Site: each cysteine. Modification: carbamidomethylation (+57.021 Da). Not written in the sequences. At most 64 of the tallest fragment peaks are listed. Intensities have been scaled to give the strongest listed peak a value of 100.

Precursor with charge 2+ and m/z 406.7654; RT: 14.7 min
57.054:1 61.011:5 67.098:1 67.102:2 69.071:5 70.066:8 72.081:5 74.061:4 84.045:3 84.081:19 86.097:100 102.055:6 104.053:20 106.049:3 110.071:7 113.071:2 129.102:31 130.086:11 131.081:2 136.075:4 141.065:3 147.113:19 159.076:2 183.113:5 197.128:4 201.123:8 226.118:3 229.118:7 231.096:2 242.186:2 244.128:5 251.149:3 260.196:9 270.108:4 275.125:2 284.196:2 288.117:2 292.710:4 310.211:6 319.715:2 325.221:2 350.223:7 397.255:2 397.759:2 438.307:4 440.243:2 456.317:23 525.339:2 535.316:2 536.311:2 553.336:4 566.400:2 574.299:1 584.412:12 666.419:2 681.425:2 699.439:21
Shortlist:
#1 IDKPVLK: fairly high, 95%
PTMs: none; Precursor error: -0.6 ppm; Intensity explained: 76%; Residues whose order the peaks leave open: P4-V5
Fragment annotation:
70.066  imm P
72.081  imm V
84.081  imm K-NH3
86.097  imm L/I
129.102  y1-H2O
130.086  y1-NH3
147.113  y1
197.128  internal-PV
201.123  a2
229.118  b2
242.186  y2-H2O
244.128  internal-DK
260.196  y2
284.196  y5-NH3^2
292.710  y5^2
310.211  internal-PVL
325.221  internal-KPV
350.223  y6^2
397.759  prec-H2O^2
438.307  y4-H2O
456.317  y4
525.339  a5
536.311  b5-NH3
553.336  b5
584.412  y5
666.419  b6
681.425  y6-H2O
699.439  y6

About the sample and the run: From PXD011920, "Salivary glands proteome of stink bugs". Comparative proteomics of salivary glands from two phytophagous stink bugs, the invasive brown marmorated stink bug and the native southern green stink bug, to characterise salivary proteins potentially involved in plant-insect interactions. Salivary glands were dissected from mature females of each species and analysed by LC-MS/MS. Sample conditions: material: salivary glands (mature females); extract: soluble protein, trypsin digest. The protein sample was treated with trypsin for digestion. Which instrument? Q Exactive Plus.